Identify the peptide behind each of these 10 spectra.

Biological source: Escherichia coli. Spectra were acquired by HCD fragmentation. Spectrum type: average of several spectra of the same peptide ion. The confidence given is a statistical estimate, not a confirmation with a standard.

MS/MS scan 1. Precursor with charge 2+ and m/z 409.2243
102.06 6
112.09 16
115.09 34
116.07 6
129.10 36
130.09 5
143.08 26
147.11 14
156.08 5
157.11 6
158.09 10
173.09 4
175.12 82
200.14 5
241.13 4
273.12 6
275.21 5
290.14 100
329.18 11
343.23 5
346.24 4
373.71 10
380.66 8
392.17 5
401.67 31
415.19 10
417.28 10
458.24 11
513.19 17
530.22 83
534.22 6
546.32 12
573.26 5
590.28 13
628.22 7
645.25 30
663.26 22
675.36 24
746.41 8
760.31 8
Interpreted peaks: imm(E) 102.06; a2 115.09; y1-H2O 129.10; y1-NH3 130.09; b2 143.08; y1 147.11; y2 275.21; y6-H2O(2+) 329.18; y3 346.24; y7(2+) 373.71; y4 417.28; y5 546.32; y6 675.36; y7 746.41
Match: AAEEAAKK, probability 99%
Modified residues: none; Intensity explained: 29%

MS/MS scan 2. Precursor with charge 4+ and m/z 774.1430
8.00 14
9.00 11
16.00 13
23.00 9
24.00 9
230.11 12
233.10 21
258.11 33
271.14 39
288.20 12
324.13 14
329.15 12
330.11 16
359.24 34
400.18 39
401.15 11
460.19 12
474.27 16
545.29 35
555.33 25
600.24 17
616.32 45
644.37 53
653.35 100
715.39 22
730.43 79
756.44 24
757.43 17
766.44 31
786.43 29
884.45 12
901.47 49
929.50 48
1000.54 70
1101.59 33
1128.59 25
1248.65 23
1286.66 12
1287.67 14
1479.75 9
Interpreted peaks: b3 271.14; y2 288.20; int(AN[Deamidated]H) 324.13; int(AQE) 329.15; y3 359.24; b4 400.18; y4 474.27; y11-NH3(2+) 616.32; y6 644.37; y8-NH3 884.45; y8 901.47; y9 1000.54; y10 1101.59; y11 1248.65
Match: AAQEVAN[Deamidated]HLGTVHHEIHFTVQEGLDAIR, probability 90%
Modified residues: deamidation on N7; Intensity explained: 41%

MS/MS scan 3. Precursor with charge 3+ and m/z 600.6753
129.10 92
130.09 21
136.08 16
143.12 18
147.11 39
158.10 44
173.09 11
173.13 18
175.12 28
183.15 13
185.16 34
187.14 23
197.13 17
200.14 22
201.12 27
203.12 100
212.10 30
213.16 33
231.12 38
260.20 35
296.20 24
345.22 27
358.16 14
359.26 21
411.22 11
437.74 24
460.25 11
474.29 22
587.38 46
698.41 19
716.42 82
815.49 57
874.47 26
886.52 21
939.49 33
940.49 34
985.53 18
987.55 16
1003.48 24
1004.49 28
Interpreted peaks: y1-H2O 129.10; y1-NH3 130.09; y1 147.11; b2 200.14; y2 260.20; b3-NH3 296.20; int(ELD) 358.16; y3 359.26; y4 474.29; y5 587.38; b7 698.41; y6 716.42; y7 815.49; y8 886.52; b10 985.53
Match: AKLTLNGDTAVELDVLK, probability 99%
Modified residues: none; Intensity explained: 44%

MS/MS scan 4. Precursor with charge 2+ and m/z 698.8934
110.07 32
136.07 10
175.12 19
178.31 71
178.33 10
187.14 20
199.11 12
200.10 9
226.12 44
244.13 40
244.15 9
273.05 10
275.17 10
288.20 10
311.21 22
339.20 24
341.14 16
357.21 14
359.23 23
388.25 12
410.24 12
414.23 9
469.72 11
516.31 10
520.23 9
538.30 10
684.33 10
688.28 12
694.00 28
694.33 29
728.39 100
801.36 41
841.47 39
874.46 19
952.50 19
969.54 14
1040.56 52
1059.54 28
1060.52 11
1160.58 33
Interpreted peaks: int(AQ) 200.10; b3-H2O 226.12; b3 244.13; y3 275.17; b4-H2O 339.20; int(PDQ) 341.14; b4 357.21; y4 388.25; b5-H2O 410.24; int(TIAQ) 414.23; y5 516.31; b6-H2O 538.30; y7 728.39; y8 841.47; y9-NH3 952.50; y9 969.54; y10 1040.56
Match: AATIAQLPDQIGAK, probability 99%
Modified residues: none; Intensity explained: 47%

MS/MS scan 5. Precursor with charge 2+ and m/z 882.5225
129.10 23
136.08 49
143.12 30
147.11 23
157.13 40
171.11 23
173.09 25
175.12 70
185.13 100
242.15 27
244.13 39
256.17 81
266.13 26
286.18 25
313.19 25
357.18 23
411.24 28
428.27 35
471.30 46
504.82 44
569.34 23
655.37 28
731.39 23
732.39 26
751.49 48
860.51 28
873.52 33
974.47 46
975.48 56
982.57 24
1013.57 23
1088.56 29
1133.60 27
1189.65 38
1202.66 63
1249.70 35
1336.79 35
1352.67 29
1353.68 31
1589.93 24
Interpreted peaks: a2 157.13; y1 175.12; b2 185.13; b3 286.18; y4-NH3 411.24; y4 428.27; y9(2+) 504.82; y10(2+) 569.34; y7 751.49; precursor-H2O(2+) 873.52; b9 1013.57; y11-NH3 1249.70; b12 1336.79; b15 1589.93
Match: AITLVEETRPLLPGVR, probability 90%
Modified residues: none; Intensity explained: 39%

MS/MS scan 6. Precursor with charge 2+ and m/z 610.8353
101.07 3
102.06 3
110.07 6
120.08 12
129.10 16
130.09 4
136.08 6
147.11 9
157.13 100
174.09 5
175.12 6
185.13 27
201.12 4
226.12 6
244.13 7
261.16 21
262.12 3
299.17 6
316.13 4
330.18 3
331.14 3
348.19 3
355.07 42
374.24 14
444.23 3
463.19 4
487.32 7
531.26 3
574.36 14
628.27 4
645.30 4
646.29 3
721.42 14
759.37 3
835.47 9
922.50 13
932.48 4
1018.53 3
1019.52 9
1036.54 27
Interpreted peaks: imm(F) 120.08; y1-H2O 129.10; y1-NH3 130.09; y1 147.11; a2 157.13; b2 185.13; int(SL) 201.12; y2-NH3 244.13; y2 261.16; int(NF) 262.12; b3 299.17; int(NSN) 316.13; int(FSL-H2O) 330.18; int(FSL) 348.19; y3 374.24; int(NSNF) 463.19; y4 487.32; y5 574.36; y6 721.42; y7 835.47; y8 922.50; y9-H2O 1018.53; y9-NH3 1019.52; y9 1036.54
Match: AINSNFSLLNK, probability 99%
Modified residues: none; Intensity explained: 77%

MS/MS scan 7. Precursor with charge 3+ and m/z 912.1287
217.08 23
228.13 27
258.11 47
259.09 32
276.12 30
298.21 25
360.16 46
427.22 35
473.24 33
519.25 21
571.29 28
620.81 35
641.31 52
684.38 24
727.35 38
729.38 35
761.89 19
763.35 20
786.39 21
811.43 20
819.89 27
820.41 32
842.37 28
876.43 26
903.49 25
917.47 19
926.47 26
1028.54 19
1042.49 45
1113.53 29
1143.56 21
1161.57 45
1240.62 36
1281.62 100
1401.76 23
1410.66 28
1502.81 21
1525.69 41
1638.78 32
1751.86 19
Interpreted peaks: int(SE) 217.08; int(EQ) 258.11; b3 298.21; y4 519.25; int(PC[Carbamidomethyl]SLL) 571.29; y12(2+) 641.31; int(PC[Carbamidomethyl]SLLL) 684.38; y6 727.35; y14(2+) 763.35; y15(2+) 819.89; y7 842.37; y16(2+) 876.43; y9 1042.49; y10 1113.53; b22-NH3(2+) 1143.56; y21(2+) 1161.57; y12 1281.62; y13 1410.66; y14 1525.69; y15 1638.78; y16 1751.86
Match: ALLN[Deamidated]PC[Carbamidomethyl]SLLLLDEPAASLDAHSEQR, probability 99%
Modified residues: deamidation on N4 and carbamidomethylation on C6; Intensity explained: 57%

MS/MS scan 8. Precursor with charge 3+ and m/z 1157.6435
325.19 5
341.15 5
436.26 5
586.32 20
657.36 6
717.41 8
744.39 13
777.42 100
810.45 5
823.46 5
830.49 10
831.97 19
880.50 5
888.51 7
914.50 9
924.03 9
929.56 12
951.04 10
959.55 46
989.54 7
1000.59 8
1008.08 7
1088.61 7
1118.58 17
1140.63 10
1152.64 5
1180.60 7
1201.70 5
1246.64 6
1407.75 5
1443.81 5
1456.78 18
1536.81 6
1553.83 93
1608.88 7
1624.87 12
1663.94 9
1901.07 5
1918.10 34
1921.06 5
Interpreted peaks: int(PLN) 325.19; int(PDQ) 341.15; int(PPLQ) 436.26; y5 586.32; y6 657.36; b7 717.41; y7 744.39; y15(2+) 777.42; b8 830.49; b16(2+) 888.51; y9 914.50; b17(2+) 924.03; b9 929.56; b18-NH3(2+) 951.04; b18(2+) 959.55; b10 1000.59; b19(2+) 1008.08; y11 1118.58; y12 1246.64; y14 1456.78; y15-NH3 1536.81; y15 1553.83; y16 1624.87; b18-NH3 1901.07; b18 1918.10
Match: AALPLNHLVAKLKEYNAAPPLQGFGISAPDQVK, probability 90%
Modified residues: none; Intensity explained: 82%

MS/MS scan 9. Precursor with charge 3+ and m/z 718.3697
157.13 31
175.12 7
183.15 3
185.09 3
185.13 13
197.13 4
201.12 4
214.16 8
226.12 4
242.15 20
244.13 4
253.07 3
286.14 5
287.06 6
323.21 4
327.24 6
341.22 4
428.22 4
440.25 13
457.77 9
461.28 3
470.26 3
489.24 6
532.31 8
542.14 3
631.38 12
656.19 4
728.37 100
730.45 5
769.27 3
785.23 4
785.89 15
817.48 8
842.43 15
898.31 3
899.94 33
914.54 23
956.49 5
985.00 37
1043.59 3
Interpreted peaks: a2 157.13; y1 175.12; b2 185.13; a3 214.16; int(PQ) 226.12; b3 242.15; int(GID) 286.14; b5 470.26; y4 489.24; y13(2+) 728.37; y14(2+) 785.89; y15(2+) 842.43; y16(2+) 899.94; y17(2+) 956.49; y18(2+) 985.00
Match: AIGIDIDPQAIQASRDNAER, probability 90%
Modified residues: none; Intensity explained: 67%

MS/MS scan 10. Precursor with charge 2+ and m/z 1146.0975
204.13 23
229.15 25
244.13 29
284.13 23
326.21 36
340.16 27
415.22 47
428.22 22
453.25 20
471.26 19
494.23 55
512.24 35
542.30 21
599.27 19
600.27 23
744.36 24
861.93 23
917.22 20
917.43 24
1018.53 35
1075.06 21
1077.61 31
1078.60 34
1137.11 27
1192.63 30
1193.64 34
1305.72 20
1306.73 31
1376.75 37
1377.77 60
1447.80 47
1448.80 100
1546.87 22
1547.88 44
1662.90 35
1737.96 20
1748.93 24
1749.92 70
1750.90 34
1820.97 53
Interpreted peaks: y2 204.13; b5-H2O 453.25; b5 471.26; b6 542.30; b8 744.36; y19(2+) 1018.53; y20(2+) 1075.06; y9 1078.60; precursor-H2O(2+) 1137.11; y10 1193.64; y11 1306.73; y12 1377.77; y13 1448.80; y14 1547.88; y15 1662.90; y16 1749.92; y16 isotope 1750.90; y17 1820.97
Match: AAISQASDVAALDN[Deamidated]VRVEYLGK, probability 99%
Modified residues: deamidation on N14; Intensity explained: 52%